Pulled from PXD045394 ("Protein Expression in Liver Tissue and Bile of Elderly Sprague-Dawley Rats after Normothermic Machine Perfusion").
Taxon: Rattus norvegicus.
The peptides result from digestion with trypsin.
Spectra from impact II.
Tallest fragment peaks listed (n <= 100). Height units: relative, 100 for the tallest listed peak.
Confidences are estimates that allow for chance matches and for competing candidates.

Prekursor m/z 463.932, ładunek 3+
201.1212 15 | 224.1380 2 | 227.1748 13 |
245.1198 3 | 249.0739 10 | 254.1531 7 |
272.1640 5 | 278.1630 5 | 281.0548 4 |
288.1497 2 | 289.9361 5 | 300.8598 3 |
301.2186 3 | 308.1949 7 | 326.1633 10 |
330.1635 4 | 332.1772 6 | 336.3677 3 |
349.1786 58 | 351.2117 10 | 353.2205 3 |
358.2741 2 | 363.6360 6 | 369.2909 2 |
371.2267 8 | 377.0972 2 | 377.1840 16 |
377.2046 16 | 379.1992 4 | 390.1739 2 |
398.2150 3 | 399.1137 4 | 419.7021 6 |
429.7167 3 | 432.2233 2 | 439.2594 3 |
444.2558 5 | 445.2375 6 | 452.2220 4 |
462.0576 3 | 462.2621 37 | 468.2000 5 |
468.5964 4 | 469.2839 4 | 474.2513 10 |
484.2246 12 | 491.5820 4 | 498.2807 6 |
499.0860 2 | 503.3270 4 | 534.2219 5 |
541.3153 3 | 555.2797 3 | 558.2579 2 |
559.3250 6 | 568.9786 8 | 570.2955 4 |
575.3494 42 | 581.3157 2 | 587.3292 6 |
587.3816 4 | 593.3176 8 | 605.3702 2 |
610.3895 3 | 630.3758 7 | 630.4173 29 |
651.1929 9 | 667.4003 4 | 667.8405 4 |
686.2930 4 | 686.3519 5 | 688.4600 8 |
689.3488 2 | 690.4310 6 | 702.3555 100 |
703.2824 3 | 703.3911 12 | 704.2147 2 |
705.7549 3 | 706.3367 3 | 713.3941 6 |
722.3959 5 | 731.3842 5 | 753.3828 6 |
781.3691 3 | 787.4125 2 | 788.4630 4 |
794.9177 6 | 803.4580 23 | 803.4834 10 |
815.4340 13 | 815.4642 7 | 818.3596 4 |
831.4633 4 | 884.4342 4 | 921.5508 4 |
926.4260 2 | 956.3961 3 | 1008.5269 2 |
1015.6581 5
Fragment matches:
349.1786: y3
462.2621: y4
575.3494: y5
803.4580: y7
474.2513: b4
587.3292: b5
702.3555: b6
815.4340: b7
245.1198: y2-NH3
444.2558: y4-H2O
445.2375: y4-NH3
570.2955: b5-NH3
Ranked matches:
  RGYPIDILLSSR (confidence 0.99)
Modified residues: none
Formula: C62H104N18O18
Explained intensity: 39%
Bond coverage: 6 of 11
Source protein: Flavin-containing monooxygenase 5 (Fmo5, Q8K4C0)